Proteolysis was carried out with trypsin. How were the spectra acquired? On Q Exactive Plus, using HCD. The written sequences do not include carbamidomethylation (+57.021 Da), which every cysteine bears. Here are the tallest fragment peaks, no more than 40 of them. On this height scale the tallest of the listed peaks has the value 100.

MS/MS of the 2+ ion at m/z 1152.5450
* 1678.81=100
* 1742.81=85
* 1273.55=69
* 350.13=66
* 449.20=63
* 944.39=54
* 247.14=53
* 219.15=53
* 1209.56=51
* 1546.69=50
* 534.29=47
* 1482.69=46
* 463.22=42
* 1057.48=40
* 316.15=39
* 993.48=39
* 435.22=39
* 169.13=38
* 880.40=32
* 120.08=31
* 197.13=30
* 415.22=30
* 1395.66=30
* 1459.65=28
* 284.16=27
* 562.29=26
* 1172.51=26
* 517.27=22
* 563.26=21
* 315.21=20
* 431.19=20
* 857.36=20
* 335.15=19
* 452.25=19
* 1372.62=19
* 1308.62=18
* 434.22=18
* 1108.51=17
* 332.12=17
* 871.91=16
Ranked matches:
#1 VFSDLPVSSVTDLSFM[+15.9949]EVCR	0.99
Modified residues: oxidation on M16
Calculated mass: 2303.0814 Da
Precursor mass error: -2.6 ppm
Matched intensity: 91%
Order taken from the database: V1-F2, S3-D4, P6-V7, F15-M16, C19-R20
Interpreted peaks: 120.08 -> F immonium; 169.13 -> int(PV-CO); 197.13 -> int(PV); 219.15 -> a2; 247.14 -> b2; 284.16 -> int(PVS); 316.15 -> int(SDL); 332.12 -> int(FSD-H2O); 335.15 -> y2; 350.13 -> int(FSD); 431.19 -> b4-H2O; 434.22 -> y3; 449.20 -> b4; 463.22 -> int(FSDL); 534.29 -> a5; 562.29 -> b5; 563.26 -> y4; 857.36 -> y6; 871.91 -> y15++; 880.40 -> y7-CH4SO; 944.39 -> y7; 993.48 -> y8-CH4SO; 1057.48 -> y8; 1108.51 -> y9-CH4SO; 1172.51 -> y9; 1209.56 -> y10-CH4SO; 1273.55 -> y10; 1308.62 -> y11-CH4SO; 1372.62 -> y11; 1395.66 -> y12-CH4SO; 1459.65 -> y12; 1482.69 -> y13-CH4SO; 1546.69 -> y13; 1678.81 -> y15-CH4SO; 1742.81 -> y15